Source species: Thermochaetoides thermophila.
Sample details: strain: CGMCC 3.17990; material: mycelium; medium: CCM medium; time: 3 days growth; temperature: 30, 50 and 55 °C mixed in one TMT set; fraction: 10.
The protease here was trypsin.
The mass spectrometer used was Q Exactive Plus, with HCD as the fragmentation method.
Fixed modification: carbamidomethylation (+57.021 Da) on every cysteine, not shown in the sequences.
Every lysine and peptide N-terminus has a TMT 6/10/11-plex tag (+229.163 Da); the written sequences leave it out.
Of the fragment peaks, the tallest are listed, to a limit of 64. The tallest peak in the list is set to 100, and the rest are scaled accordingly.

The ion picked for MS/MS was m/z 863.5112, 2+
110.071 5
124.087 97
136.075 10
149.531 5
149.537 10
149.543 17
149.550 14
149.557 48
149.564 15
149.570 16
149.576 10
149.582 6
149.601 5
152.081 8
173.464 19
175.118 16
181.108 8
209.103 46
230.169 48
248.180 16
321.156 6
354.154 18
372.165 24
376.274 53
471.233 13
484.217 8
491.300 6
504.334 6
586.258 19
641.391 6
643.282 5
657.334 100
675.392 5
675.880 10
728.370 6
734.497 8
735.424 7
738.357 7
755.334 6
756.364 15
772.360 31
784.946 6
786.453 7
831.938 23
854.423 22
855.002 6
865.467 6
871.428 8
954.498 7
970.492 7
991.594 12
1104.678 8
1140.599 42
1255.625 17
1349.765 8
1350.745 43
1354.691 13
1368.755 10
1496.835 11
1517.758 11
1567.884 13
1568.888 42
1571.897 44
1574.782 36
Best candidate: FKQEIMDK [high, 90%]
Molecular formula: C70[13C]12H135N14[15N]3O20S; Matched intensity: 17%; Backbone bonds with an ion: 6 of 7; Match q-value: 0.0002; Protein match: t-SNARE coiled-coil homology domain-containing protein (CTHT_0048070, G0SAW9); Position in protein: 121-128; Measured neutral mass: 1725.008 Da; Order taken from the database: Q3-E4
Fragment matches:
m/z 230.169: tag ion
m/z 376.274: y1
m/z 491.300: y2
m/z 675.392: y7^2
m/z 675.880: b7^2
m/z 734.497: b2
m/z 735.424: y4
m/z 855.002: parent-17^2
m/z 991.594: b4
m/z 1104.678: b5
m/z 1350.745: b7